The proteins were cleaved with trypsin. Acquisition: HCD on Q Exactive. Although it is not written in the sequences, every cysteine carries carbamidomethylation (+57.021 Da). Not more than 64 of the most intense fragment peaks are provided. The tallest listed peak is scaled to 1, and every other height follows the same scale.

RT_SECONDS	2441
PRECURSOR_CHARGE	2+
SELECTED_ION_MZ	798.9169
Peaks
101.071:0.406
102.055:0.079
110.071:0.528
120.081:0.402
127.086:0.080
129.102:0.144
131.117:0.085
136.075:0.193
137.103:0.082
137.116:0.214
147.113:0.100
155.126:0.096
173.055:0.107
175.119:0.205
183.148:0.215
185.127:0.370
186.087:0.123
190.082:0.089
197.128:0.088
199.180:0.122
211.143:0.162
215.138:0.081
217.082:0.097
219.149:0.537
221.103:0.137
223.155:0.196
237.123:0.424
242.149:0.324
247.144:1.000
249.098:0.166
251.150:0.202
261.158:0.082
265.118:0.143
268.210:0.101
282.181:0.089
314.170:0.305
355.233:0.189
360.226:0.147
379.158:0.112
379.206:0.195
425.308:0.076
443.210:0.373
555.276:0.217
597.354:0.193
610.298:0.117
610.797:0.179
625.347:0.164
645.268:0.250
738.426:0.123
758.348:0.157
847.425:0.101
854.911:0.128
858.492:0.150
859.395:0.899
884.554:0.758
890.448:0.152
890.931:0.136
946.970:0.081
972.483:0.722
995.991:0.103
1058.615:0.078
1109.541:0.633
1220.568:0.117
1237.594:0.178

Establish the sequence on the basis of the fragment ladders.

Precursor: m/z 798.9169; charge: 2+; neutral mass: 1595.819 Da.

Take water plus a proton (19.018) as the start and read the y series from the C-terminus:
y1 185.127: +166.109 = R(+10.01)
y2 314.170: +129.043 = E
y3 443.210: +129.040 = E
y5 645.268: +202.058 = a gap consistent with A + M, or D + S
y6 758.348: +113.080 = L/I
y7 859.395: +101.047 = T
y8 972.483: +113.088 = L/I
y9 1109.541: +137.058 = H
y10 1237.594: +128.053 = Q
Gap between the last y ion and the whole peptide (MH+): 359.23 = residues left unassigned

b ladder, starting at 1.007 for a proton, read from the N-terminus:
b2 247.144: +246.137 = a gap consistent with F + V
b3 360.226: +113.082 = L/I
b5 625.347: +265.121 = a gap consistent with H + Q
b6 738.426: +113.079 = L/I

Combined: <246.137>LQHLTL<202.058>EER(+10). These steps give only the mass of each gap. L is written for L/I.

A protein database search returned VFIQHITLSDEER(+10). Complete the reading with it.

246.137: VF, 246.137 by calculation
202.058: SD, 202.059 by calculation
Total: 1595.818 Da calculated, 1595.819 Da from the precursor.

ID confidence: 0.99
Identified fragments:
185.127 → y1
314.170 → y2
443.210 → y3
645.268 → y5
758.348 → y6
859.395 → y7
972.483 → y8
1109.541 → y9
555.276 → y9 2+
1237.594 → y10
247.144 → b2
360.226 → b3
625.347 → b5
738.426 → b6
1220.568 → y10-NH3
610.298 → y10-H2O 2+
610.797 → y10-NH3 2+
219.149 → a2
197.128 → int IT-H2O
215.138 → int IT
223.155 → int HI-CO
242.149 → int IQ
251.150 → int HI
261.158 → int FI
379.206 → int IQH
101.071 → imm Q
102.055 → imm E
110.071 → imm H
120.081 → imm F